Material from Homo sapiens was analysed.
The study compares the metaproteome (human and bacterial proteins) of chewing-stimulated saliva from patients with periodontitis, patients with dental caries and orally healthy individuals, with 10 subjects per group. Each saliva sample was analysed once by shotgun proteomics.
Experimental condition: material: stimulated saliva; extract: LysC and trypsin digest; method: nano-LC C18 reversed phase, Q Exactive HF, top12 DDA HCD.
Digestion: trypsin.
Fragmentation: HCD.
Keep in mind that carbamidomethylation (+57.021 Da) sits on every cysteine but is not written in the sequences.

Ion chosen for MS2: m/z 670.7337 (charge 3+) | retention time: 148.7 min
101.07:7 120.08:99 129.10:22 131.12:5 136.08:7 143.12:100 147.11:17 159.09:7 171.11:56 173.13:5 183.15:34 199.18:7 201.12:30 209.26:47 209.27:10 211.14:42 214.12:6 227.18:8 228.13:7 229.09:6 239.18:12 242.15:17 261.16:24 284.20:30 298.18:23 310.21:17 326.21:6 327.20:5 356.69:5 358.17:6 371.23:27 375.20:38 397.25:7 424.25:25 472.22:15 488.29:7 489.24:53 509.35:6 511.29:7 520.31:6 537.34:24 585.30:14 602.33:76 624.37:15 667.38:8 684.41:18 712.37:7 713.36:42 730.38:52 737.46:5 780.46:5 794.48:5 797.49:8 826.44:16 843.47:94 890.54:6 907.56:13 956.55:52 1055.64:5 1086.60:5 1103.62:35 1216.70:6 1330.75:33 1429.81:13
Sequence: GLLSPLVNLFILQLNNNK
Est. probability: 99%
Modifications: none
Chemical formula: C93H156N24O25
Calculated mass: 2009.1673 Da
Precursor mass error: +5.9 ppm
Explained intensity: 88%
Cleavages seen: 15 of 17
Protein: Chondroadherin (CHAD, O15335)
Organism: Homo sapiens
Precursor neutral mass: 2009.179 Da
Residues the ladder does not order: G1-L2, P5-L6
Labelled peaks: 101.07 -> imm. Q; 120.08 -> imm. F; 129.10 -> y1-H2O; 143.12 -> a2; 147.11 -> y1; 171.11 -> b2; 173.13 -> int LS-CO; 183.15 -> int PL-CO; 199.18 -> int LL-CO; 201.12 -> int LS; 211.14 -> int PL; 214.12 -> int VN; 227.18 -> int LL; 228.13 -> int NL; 229.09 -> int NN; 242.15 -> int LQ; 261.16 -> y2; 284.20 -> b3; 298.18 -> int LSP; 310.21 -> int PLV; 327.20 -> int LVN; 358.17 -> y3-NH3; 371.23 -> b4; 375.20 -> y3; 397.25 -> int SPLV; 424.25 -> int PLVN; 472.22 -> y4-NH3; 488.29 -> int NLFI; 489.24 -> y4; 537.34 -> int PLVNL; 585.30 -> y5-NH3; 602.33 -> y5; 684.41 -> int PLVNLF; 713.36 -> y6-NH3; 730.38 -> y6; 794.48 -> b8; 826.44 -> y7-NH3; 843.47 -> y7; 890.54 -> b9-NH3; 907.56 -> b9; 956.55 -> y8; 1086.60 -> y9-NH3; 1103.62 -> y9; 1216.70 -> y10; 1330.75 -> y11; 1429.81 -> y12